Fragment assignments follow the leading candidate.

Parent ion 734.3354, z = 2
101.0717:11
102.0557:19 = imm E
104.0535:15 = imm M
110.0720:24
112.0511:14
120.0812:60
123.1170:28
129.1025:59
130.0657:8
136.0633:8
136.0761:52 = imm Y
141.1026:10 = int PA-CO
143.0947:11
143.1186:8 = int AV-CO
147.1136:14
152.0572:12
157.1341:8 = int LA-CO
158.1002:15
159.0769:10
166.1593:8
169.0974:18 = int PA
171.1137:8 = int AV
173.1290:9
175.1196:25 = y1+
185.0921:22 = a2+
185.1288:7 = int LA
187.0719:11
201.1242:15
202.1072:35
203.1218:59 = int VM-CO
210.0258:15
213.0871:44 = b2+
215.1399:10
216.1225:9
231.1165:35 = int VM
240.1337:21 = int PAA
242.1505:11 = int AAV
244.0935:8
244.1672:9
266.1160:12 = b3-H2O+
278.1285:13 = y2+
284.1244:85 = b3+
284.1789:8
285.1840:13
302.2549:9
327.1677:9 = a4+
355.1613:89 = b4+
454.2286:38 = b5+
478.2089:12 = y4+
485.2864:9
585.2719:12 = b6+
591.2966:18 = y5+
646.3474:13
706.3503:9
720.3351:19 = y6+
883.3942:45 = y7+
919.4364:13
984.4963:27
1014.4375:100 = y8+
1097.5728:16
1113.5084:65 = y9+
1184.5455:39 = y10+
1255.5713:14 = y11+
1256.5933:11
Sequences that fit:
* DPAAVMYELAECR	very strong, 99%
Elemental formula: C62H98N16O21S2 | Calculated mass: 1466.6534 Da | Mass error: +1.9 ppm | Bonds covered: 10 of 12 | Source protein: Ribulose bisphosphate carboxylase small subunit (rbcS, P24395) | Organism: Ectocarpus siliculosus | Order not fixed by the main ion series: D1-P2, A10-E11

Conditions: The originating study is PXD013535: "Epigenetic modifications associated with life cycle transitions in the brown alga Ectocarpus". Sample: Ectocarpus siliculosus. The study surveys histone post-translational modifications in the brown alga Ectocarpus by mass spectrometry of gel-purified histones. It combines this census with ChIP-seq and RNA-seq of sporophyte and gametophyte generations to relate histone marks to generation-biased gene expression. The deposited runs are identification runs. Sample conditions: strain: Ec32; material: histones from isolated nuclei; extract: acid-extracted histones, SDS-PAGE gel band, protease digest. Proteolytic enzyme: trypsin. Recorded with HCD fragmentation (instrument: Q Exactive HF-X).